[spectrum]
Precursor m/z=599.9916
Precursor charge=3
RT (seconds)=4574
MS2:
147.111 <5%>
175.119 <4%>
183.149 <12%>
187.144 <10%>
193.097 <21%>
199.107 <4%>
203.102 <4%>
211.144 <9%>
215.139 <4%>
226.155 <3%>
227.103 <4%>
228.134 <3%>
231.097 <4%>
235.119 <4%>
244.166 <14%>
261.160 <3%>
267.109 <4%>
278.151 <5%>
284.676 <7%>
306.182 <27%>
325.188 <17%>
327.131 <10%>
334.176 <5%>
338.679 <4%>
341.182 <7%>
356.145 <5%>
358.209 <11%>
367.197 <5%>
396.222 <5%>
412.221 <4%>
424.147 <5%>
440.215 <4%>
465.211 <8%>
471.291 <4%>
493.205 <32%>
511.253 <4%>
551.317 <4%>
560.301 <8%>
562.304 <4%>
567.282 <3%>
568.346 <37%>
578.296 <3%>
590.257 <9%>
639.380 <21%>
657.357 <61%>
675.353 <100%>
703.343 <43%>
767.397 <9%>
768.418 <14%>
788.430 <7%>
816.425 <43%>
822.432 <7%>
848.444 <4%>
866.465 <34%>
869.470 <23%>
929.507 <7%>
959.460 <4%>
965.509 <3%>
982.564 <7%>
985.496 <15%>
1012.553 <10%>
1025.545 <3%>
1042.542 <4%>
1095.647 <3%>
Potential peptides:
  PEEHPILLTEAPLNPK (prob. 90%)
Modified residues: none; Chemical formula: C82H132N20O25; Calculated monoisotopic mass: 1796.9672 Da; Intensity explained: 53%; Protein: Actin (g.14203, A0A1B6EXE0); Position in protein: 99-114; Observed mass: 1796.953 Da; Order not fixed by the main ion series: P1-E2
Interpreted peaks:
147.11	y1
183.15	int. PI-CO
187.14	int. LT-CO
199.11	a2
203.10	int. TE-CO
211.14	int. PI
215.14	int. LT
226.16	y2-H2O
227.10	b2
228.13	int. LN
231.10	int. TE
235.12	int. HP
244.17	y2
267.11	int. EH
284.68	y5(2+)
325.19	int. PLN
341.18	y3-NH3
356.15	b3
358.21	y3
396.22	int. APLN
465.21	a4
471.29	y4
493.21	b4
551.32	y5-NH3
568.35	y5
590.26	b5
639.38	y6
703.34	b6
768.42	y7
788.43	a7
816.43	b7
869.47	y8
929.51	b8
982.56	y9
1012.55	b9-H2O
1095.65	y10

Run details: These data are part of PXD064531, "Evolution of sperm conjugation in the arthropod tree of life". Recorded for this sample: organism: Cuerna striata; material: spermatostyles (pooled from several males); extract: SDS-PAGE gel slice, in-gel tryptic digest; fraction: gel slice 3. The peptides result from digestion with trypsin. The spectra were recorded on Orbitrap Fusion Lumos.